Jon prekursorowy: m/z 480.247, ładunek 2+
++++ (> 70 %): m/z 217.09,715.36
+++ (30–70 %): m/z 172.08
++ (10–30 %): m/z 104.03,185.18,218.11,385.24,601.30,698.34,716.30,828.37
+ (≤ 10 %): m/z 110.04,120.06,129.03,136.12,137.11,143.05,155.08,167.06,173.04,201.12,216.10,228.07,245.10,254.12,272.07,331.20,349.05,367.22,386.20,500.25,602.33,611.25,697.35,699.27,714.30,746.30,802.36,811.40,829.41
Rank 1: MINTDLSR[+10.0083]
Estimated confidence: 0.99
Mods: a heavy SILAC label on R8 | Chemical formula: C32[13C]6H68N8[15N]4O14S | Backbone bonds with an ion: 7 of 7 | Observed mass: 958.479 Da | Order not shown by the fragments: none
Peak annotations:
- y1-H2O, 167.06
- y1, 185.18
- a2, 217.09
- b2-NH3, 228.07
- b2, 245.10
- y2-H2O, 254.12
- y2, 272.07
- a3, 331.20
- y3-H2O, 367.22
- y3, 385.24
- y3 13C, 386.20
- y4, 500.25
- y5, 601.30
- y5 13C, 602.33
- y6-H2O, 697.35
- y6-NH3, 698.34
- y6-NH3 13C, 699.27
- y6, 715.36
- y6 13C, 716.30
- y7-NH3, 811.40
- y7, 828.37
- y7 13C, 829.41

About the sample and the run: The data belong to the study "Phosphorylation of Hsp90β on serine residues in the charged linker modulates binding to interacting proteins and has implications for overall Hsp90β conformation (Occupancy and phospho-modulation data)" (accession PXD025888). The sample was obtained from Homo sapiens. For these measurements the instrument was Orbitrap Fusion. Expect fragment mass errors of up to 0.5 m/z.